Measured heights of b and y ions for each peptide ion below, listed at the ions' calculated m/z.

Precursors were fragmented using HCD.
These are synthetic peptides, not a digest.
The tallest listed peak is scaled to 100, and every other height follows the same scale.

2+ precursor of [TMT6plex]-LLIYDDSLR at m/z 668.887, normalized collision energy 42
productMz 375.235 i 100 assignment y3
productMz 175.119 i 87 assignment y1
productMz 343.254 i 73 assignment b1
productMz 456.338 i 64 assignment b2
productMz 490.262 i 50 assignment y4
productMz 569.422 i 38 assignment b3
productMz 962.540 i 13 assignment b6
productMz 288.203 i 10 assignment y2
productMz 847.513 i 9 assignment b5
productMz 994.520 i 9 assignment y8
productMz 881.436 i 7 assignment y7
productMz 732.486 i 6 assignment b4
productMz 768.352 i 6 assignment y6
productMz 605.289 i 4 assignment y5
productMz 1049.572 i 4 assignment b7

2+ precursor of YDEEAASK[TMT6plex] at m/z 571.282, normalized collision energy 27
productMz 463.308 i 100 assignment y2
productMz 534.345 i 91 assignment y3
productMz 605.382 i 54 assignment y4
productMz 376.276 i 37 assignment y1
productMz 279.098 i 34 assignment b2
productMz 408.140 i 24 assignment b3
productMz 537.183 i 15 assignment b4
productMz 734.425 i 15 assignment y5
productMz 608.220 i 10 assignment b5
productMz 679.257 i 5 assignment b6
productMz 432.237 i 3 assignment y6 2+
productMz 863.467 i 3 assignment y6

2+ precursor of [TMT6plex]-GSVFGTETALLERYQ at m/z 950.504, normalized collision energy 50
productMz 374.224 i 100 assignment b2
productMz 473.292 i 64 assignment b3
productMz 287.192 i 48 assignment b1
productMz 620.361 i 38 assignment b4
productMz 677.382 i 38 assignment b5
productMz 147.076 i 22 assignment y1
productMz 907.472 i 18 assignment b7
productMz 778.430 i 15 assignment b6
productMz 310.140 i 10 assignment y2
productMz 466.241 i 10 assignment y3
productMz 1008.520 i 8 assignment b8
productMz 595.283 i 3 assignment y4
productMz 1079.557 i 2 assignment b9

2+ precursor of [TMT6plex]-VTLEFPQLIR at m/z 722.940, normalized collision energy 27
productMz 329.239 i 100 assignment b1
productMz 672.413 i 76 assignment b4
productMz 773.467 i 60 assignment y6
productMz 1116.641 i 59 assignment y9
productMz 175.119 i 52 assignment y1
productMz 819.481 i 47 assignment b5
productMz 430.286 i 26 assignment b2
productMz 626.398 i 25 assignment y5
productMz 902.509 i 23 assignment y7
productMz 543.370 i 20 assignment b3
productMz 1270.761 i 20 assignment b9
productMz 1044.593 i 15 assignment b7
productMz 1157.677 i 15 assignment b8
productMz 1015.594 i 12 assignment y8
productMz 288.203 i 6 assignment y2

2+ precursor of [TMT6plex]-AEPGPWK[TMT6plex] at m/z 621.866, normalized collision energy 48
productMz 301.207 i 100 assignment b1
productMz 430.250 i 61 assignment b2
productMz 376.276 i 57 assignment y1
productMz 659.408 i 22 assignment y3
productMz 716.429 i 20 assignment y4
productMz 813.482 i 20 assignment y5
productMz 562.355 i 18 assignment y2
productMz 584.324 i 17 assignment b4
productMz 527.303 i 8 assignment b3
productMz 407.245 i 3 assignment y5 2+
productMz 681.377 i 1 assignment b5

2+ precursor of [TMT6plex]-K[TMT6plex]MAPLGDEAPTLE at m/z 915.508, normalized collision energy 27
productMz 459.245 i 100 assignment y4
productMz 686.389 i 100 assignment b9 2+
productMz 785.439 i 55 assignment b11 2+
productMz 586.349 i 48 assignment b7 2+
productMz 650.870 i 42 assignment b8 2+
productMz 1371.771 i 34 assignment b9
productMz 841.981 i 25 assignment b12 2+
productMz 789.506 i 20 assignment b3
productMz 261.145 i 19 assignment y2
productMz 734.915 i 12 assignment b10 2+
productMz 530.282 i 10 assignment y5
productMz 1300.734 i 10 assignment b8
productMz 587.428 i 7 assignment b1
productMz 718.469 i 7 assignment b2
productMz 1171.691 i 7 assignment b7
productMz 362.192 i 4 assignment y3
productMz 999.643 i 4 assignment b5
productMz 1041.510 i 4 assignment y10
productMz 148.060 i 2 assignment y1
productMz 528.836 i 2 assignment b6 2+
productMz 1056.664 i 2 assignment b6

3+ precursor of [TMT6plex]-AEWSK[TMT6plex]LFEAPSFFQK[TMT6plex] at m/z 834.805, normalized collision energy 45
productMz 430.250 i 100 assignment b2
productMz 376.276 i 92 assignment y1
productMz 301.207 i 51 assignment b1
productMz 530.813 i 51 assignment b5 2+
productMz 725.411 i 46 assignment b8 2+
productMz 982.556 i 46 assignment y6
productMz 504.334 i 45 assignment y2
productMz 616.329 i 43 assignment b3
productMz 587.355 i 39 assignment b6 2+
productMz 651.403 i 39 assignment y3
productMz 703.361 i 36 assignment b4
productMz 660.889 i 29 assignment b7 2+
productMz 885.503 i 23 assignment y5
productMz 798.471 i 18 assignment y4
productMz 1060.619 i 18 assignment b5
productMz 760.929 i 16 assignment b9 2+
productMz 1053.593 i 15 assignment y7
productMz 1173.703 i 12 assignment b6
productMz 1320.772 i 8 assignment b7
productMz 1182.636 i 7 assignment y8
productMz 1449.814 i 5 assignment b8
productMz 900.527 i 4 assignment y11 2+

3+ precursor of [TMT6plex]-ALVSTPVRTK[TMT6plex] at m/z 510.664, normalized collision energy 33
productMz 701.440 i 100 assignment b5
productMz 477.323 i 75 assignment y2
productMz 615.393 i 75 assignment y9 2+
productMz 301.207 i 50 assignment b1
productMz 376.276 i 50 assignment y1
productMz 414.291 i 50 assignment b2
productMz 513.360 i 50 assignment b3
productMz 527.335 i 50 assignment b8 2+
productMz 558.851 i 50 assignment y8 2+
productMz 600.392 i 50 assignment b4
productMz 415.276 i 25 assignment y5 2+
productMz 509.316 i 25 assignment y7 2+

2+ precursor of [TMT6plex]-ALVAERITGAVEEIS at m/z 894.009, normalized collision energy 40
productMz 301.207 i 100 assignment b1
productMz 720.425 i 78 assignment b12 2+
productMz 784.946 i 63 assignment b13 2+
productMz 414.291 i 52 assignment b2
productMz 513.360 i 44 assignment b3
productMz 606.369 i 34 assignment b10 2+
productMz 655.903 i 28 assignment b11 2+
productMz 584.397 i 27 assignment b4
productMz 713.440 i 22 assignment b5
productMz 570.851 i 12 assignment b9 2+
productMz 219.134 i 9 assignment y2
productMz 1074.579 i 8 assignment y10
productMz 1274.659 i 7 assignment y12
productMz 1373.727 i 7 assignment y13
productMz 841.488 i 6 assignment b14 2+
productMz 106.050 i 5 assignment y1
productMz 1211.731 i 5 assignment b10
productMz 1439.842 i 5 assignment b12
productMz 869.541 i 4 assignment b6
productMz 1486.811 i 4 assignment y14
productMz 542.340 i 3 assignment b8 2+
productMz 1140.694 i 3 assignment b9
productMz 1310.799 i 3 assignment b11
productMz 1568.885 i 3 assignment b13
productMz 1203.622 i 2 assignment y11
productMz 491.816 i 1 assignment b7 2+

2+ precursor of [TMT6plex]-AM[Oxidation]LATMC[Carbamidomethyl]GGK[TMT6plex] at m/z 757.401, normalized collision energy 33
productMz 301.207 i 100 assignment b1
productMz 882.438 i 97 assignment y6
productMz 781.390 i 83 assignment y5
productMz 650.349 i 82 assignment y4
productMz 953.475 i 76 assignment y7
productMz 490.319 i 64 assignment y3
productMz 448.243 i 43 assignment b2
productMz 632.364 i 43 assignment b4
productMz 1066.559 i 41 assignment y8
productMz 376.276 i 35 assignment y1
productMz 561.327 i 32 assignment b3
productMz 733.412 i 25 assignment b5
productMz 433.297 i 24 assignment y2
productMz 864.452 i 18 assignment b6
productMz 1213.594 i 11 assignment y9
productMz 1024.483 i 10 assignment b7
productMz 1138.526 i 4 assignment b9